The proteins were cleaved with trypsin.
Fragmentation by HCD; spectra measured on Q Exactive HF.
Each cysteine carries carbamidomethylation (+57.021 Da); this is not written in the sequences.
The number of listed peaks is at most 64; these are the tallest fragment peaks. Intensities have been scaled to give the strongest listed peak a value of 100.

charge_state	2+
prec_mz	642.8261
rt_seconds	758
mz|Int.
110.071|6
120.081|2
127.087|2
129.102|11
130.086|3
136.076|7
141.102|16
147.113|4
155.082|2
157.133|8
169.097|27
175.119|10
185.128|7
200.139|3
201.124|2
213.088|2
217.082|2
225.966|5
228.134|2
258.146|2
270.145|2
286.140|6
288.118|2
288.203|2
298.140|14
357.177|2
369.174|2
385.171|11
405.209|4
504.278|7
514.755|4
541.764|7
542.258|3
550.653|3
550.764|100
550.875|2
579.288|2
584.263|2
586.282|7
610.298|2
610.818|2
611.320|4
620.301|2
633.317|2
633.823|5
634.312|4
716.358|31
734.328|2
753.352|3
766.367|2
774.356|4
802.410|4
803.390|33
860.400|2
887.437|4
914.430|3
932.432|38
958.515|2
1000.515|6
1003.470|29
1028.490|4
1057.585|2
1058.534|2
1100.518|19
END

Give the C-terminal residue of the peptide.
Arginine, symbol R.

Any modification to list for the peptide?
The answer is no.

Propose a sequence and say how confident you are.
IAPAESPDVTER - 0.99

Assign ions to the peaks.
550.764  y10²⁺
932.432  y8
803.390  y7
716.358  y6
1003.470  y9
169.097  AP internal
1100.518  y10
141.102  AP-CO internal
298.140  PAE internal
385.171  PAES internal
175.119  y1
157.133  a2
586.282  y11²⁺
185.128  b2
504.278  y4
541.764  y10-H2O²⁺
633.823  precursor-H2O²⁺
405.209  y3
634.312  precursor-NH3²⁺
914.430  y8-H2O
201.124  VT internal
213.088  PD internal
288.118  AES internal
217.082  ES internal